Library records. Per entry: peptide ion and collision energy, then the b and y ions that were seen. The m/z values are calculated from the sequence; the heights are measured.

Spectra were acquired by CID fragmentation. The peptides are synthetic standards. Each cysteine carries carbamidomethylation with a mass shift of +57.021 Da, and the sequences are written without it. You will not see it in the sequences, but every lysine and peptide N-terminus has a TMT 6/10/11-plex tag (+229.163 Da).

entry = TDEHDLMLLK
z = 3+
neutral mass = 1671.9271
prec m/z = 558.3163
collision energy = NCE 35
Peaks
356.677=0.05 "b(4)^2"
376.276=0.61 "y(1)"
414.190=0.89 "b(5)^2"
446.245=0.18 "b(2)"
470.732=0.87 "b(6)^2"
489.360=0.80 "y(2)"
536.253=0.81 "b(7)^2"
549.831=0.03 "y(7)^2"
575.287=0.05 "b(3)"
592.795=1.00 "b(8)^2"
602.444=0.53 "y(3)"
614.352=0.13 "y(8)^2"
649.337=0.31 "b(9)^2"
712.346=0.03 "b(4)"
733.484=0.29 "y(4)"
827.373=0.06 "b(5)"
846.568=0.06 "y(5)"
940.457=0.02 "b(6)"
961.595=0.03 "y(6)"
1071.498=0.01 "b(7)"
END

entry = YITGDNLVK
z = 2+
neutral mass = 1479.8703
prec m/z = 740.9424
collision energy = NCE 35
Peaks
376.276=0.42 "y(1)"
393.234=0.41 "b(1)"
475.344=0.17 "y(2)"
506.318=0.32 "b(2)"
588.428=0.09 "y(3)"
607.365=0.19 "b(3)"
664.387=0.06 "b(4)"
702.471=1.00 "y(4)"
779.414=0.79 "b(5)"
817.498=0.04 "y(5)"
874.520=0.18 "y(6)"
893.457=0.14 "b(6)"
975.567=0.50 "y(7)"
1006.541=0.24 "b(7)"
1088.651=0.34 "y(8)"
1105.609=0.33 "b(8)"
END

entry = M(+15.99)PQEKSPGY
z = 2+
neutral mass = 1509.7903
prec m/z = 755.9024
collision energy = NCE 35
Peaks
336.155=0.05 "y(3)"
377.206=0.25 "b(1)"
423.187=0.03 "y(4)"
544.812=0.12 "b(5)^2"
567.803=0.17 "y(8)^2"
588.328=0.39 "b(6)^2"
602.317=0.02 "b(3)"
636.855=0.01 "b(7)^2"
665.365=0.11 "b(8)^2"
731.360=0.10 "b(4)"
780.445=0.22 "y(5)"
909.488=0.07 "y(6)"
1037.547=0.02 "y(7)"
1088.617=0.02 "b(5)"
1134.599=1.00 "y(8)"
1175.649=0.04 "b(6)"
1272.702=0.01 "b(7)"
END

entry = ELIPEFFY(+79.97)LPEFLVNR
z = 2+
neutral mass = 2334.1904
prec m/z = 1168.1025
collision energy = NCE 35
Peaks
359.213=0.14 "b(1)"
388.230=0.01 "y(3)"
472.297=0.39 "b(2)"
501.314=0.03 "y(4)"
585.381=0.71 "b(3)"
648.383=0.13 "y(5)"
682.434=0.02 "b(4)"
811.476=0.11 "b(5)"
874.478=0.23 "y(7)"
875.916=0.10 "y(13)^2"
932.458=0.01 "y(14)^2"
958.545=0.07 "b(6)"
987.562=0.08 "y(8)"
989.000=0.01 "y(15)^2"
1105.613=0.08 "b(7)"
1230.592=0.05 "y(9)"
1348.643=0.06 "b(8)"
1377.660=0.10 "y(10)"
1461.727=0.13 "b(9)"
1524.729=0.14 "y(11)"
1653.771=0.10 "y(12)"
1687.822=0.05 "b(11)"
1750.824=1.00 "y(13)"
1834.891=0.02 "b(12)"
1863.908=0.07 "y(14)"
1947.975=0.02 "b(13)"
1976.992=0.04 "y(15)"
END

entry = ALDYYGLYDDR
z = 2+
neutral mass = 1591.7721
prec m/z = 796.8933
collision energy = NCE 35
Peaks
290.146=0.42 "y(2)"
301.207=0.11 "b(1)"
405.173=0.02 "y(3)"
414.291=0.11 "b(2)"
529.318=1.00 "b(3)"
532.738=0.01 "y(8)^2"
568.236=0.03 "y(4)"
681.320=0.02 "y(5)"
692.382=0.14 "b(4)"
738.342=0.10 "y(6)"
855.445=0.15 "b(5)"
901.405=0.09 "y(7)"
912.466=0.13 "b(6)"
1025.551=0.21 "b(7)"
1064.468=0.91 "y(8)"
1179.495=0.13 "y(9)"
1188.614=0.11 "b(8)"
1292.579=0.11 "y(10)"
1303.641=0.86 "b(9)"
1418.668=0.33 "b(10)"
END

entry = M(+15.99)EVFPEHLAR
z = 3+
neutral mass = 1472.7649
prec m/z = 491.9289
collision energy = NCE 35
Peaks
175.119=0.03 "y(1)"
246.156=0.04 "y(2)"
248.653=0.13 "y(4)^2"
359.240=0.11 "y(3)"
361.701=1.00 "y(6)^2"
377.206=0.03 "b(1)"
435.235=0.23 "y(7)^2"
484.769=0.05 "y(8)^2"
496.299=0.07 "y(4)"
506.248=0.21 "b(2)"
558.273=0.11 "b(7)^2"
605.317=0.50 "b(3)"
614.815=0.05 "b(8)^2"
625.342=0.09 "y(5)"
650.334=0.04 "b(9)^2"
722.394=0.66 "y(6)"
752.385=0.44 "b(4)"
869.463=0.06 "y(7)"
978.480=0.03 "b(6)"
END

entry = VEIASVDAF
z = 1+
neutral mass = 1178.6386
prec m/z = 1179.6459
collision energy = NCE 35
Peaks
458.281=0.15 "b(2)"
571.365=0.18 "b(3)"
609.288=0.02 "y(6)"
642.402=0.21 "b(4)"
722.372=0.01 "y(7)"
729.434=0.21 "b(5)"
828.503=0.17 "b(6)"
851.415=0.02 "y(8)"
943.530=1.00 "b(7)"
1014.567=0.58 "b(8)"
END

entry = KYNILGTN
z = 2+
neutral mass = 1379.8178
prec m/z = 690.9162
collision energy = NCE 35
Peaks
404.214=0.02 "y(4)"
489.313=0.35 "b(4)^2"
545.855=0.58 "b(5)^2"
574.366=0.37 "b(6)^2"
587.428=0.07 "b(1)"
624.889=1.00 "b(7)^2"
750.491=0.02 "b(2)"
864.534=0.05 "b(3)"
977.618=0.12 "b(4)"
1090.703=0.07 "b(5)"
1147.724=0.03 "b(6)"
END

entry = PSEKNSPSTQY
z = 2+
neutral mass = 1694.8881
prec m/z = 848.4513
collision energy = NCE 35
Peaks
310.140=0.03 "y(2)"
411.187=0.02 "y(3)"
414.255=0.05 "b(2)"
498.219=0.02 "y(4)"
507.803=0.10 "b(5)^2"
543.298=0.14 "b(3)"
551.319=0.20 "b(6)^2"
577.306=0.02 "y(8)^2"
595.272=0.09 "y(5)"
599.845=0.04 "b(7)^2"
641.827=0.02 "y(9)^2"
643.361=0.27 "b(8)^2"
682.304=0.03 "y(6)"
685.344=0.33 "y(10)^2"
693.885=0.46 "b(9)^2"
757.914=1.00 "b(10)^2"
796.347=0.06 "y(7)"
900.555=0.08 "b(4)"
1014.598=0.13 "b(5)"
1101.630=0.19 "b(6)"
1153.605=0.18 "y(8)"
1282.648=0.02 "y(9)"
1285.715=0.04 "b(8)"
1369.680=0.02 "y(10)"
1386.763=0.05 "b(9)"
END

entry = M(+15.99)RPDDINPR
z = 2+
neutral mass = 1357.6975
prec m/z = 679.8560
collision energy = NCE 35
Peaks
272.172=0.05 "y(2)"
487.252=0.01 "b(6)^2"
491.757=0.03 "y(8)^2"
499.299=1.00 "y(4)"
533.307=0.04 "b(2)"
544.274=0.03 "b(7)^2"
614.326=0.48 "y(5)"
630.359=0.06 "b(3)"
745.386=0.38 "b(4)"
826.405=0.05 "y(7)"
860.413=0.53 "b(5)"
973.497=0.01 "b(6)"
982.506=0.01 "y(8)"
1087.540=0.04 "b(7)"
END

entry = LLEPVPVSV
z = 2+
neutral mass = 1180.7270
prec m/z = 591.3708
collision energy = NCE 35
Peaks
205.118=0.07 "y(2)"
401.239=0.74 "y(4)"
456.338=0.01 "b(2)"
585.381=0.04 "b(3)"
781.502=1.00 "b(5)"
977.623=0.19 "b(7)"
END

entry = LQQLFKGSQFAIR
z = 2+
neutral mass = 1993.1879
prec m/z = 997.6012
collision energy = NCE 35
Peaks
288.203=0.01 "y(2)"
343.254=0.16 "b(1)"
359.240=0.05 "y(3)"
389.714=0.01 "y(7)^2"
471.313=0.23 "b(2)"
506.309=0.07 "y(4)"
568.343=0.02 "y(8)^2"
599.371=0.40 "b(3)"
608.895=0.12 "b(6)^2"
634.367=0.07 "y(5)"
637.405=0.04 "b(7)^2"
641.877=0.06 "y(9)^2"
680.921=0.07 "b(8)^2"
698.419=0.09 "y(10)^2"
712.456=0.33 "b(4)"
721.399=0.13 "y(6)"
744.951=0.27 "b(9)^2"
762.448=0.15 "y(11)^2"
778.421=0.59 "y(7)"
818.485=0.44 "b(10)^2"
826.478=0.47 "y(12)^2"
854.003=1.00 "b(11)^2"
859.524=0.27 "b(5)"
910.545=0.88 "b(12)^2"
1135.678=0.36 "y(8)"
1216.782=0.47 "b(6)"
1273.803=0.13 "b(7)"
1282.747=0.57 "y(9)"
1360.835=0.09 "b(8)"
1395.831=0.39 "y(10)"
1488.894=0.16 "b(9)"
1523.890=0.24 "y(11)"
1635.962=0.14 "b(10)"
1651.948=0.34 "y(12)"
1706.999=0.16 "b(11)"
1820.083=0.40 "b(12)"
END

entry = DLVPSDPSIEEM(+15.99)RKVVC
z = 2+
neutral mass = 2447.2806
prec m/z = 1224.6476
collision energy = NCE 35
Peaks
345.197=0.03 "b(1)"
458.281=0.13 "b(2)"
557.350=0.32 "b(3)"
654.402=0.01 "b(4)"
734.443=0.02 "y(4)"
741.434=0.01 "b(5)"
796.921=0.27 "y(11)^2"
856.461=1.00 "b(6)"
857.930=0.26 "b(13)^2"
890.544=0.01 "y(5)"
946.476=0.08 "y(14)^2"
996.011=0.01 "y(15)^2"
1036.559=0.02 "b(14)^2"
1037.580=0.04 "y(6)"
1040.546=0.01 "b(8)"
1052.553=0.14 "y(16)^2"
1086.093=0.07 "b(15)^2"
1135.627=0.18 "b(16)^2"
1153.630=0.02 "b(9)"
1166.622=0.04 "y(7)"
1282.673=0.02 "b(10)"
1295.665=0.01 "y(8)"
1411.715=0.03 "b(11)"
1592.834=0.64 "y(11)"
1891.946=0.09 "y(14)"
END

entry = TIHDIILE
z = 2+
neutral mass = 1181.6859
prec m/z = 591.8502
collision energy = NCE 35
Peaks
261.145=0.06 "y(2)"
348.698=0.22 "b(4)^2"
374.229=0.02 "y(3)"
405.240=0.68 "b(5)^2"
444.302=0.02 "b(2)"
461.782=1.00 "b(6)^2"
518.324=0.38 "b(7)^2"
581.361=0.02 "b(3)"
696.388=0.05 "b(4)"
809.472=0.15 "b(5)"
922.556=0.16 "b(6)"
END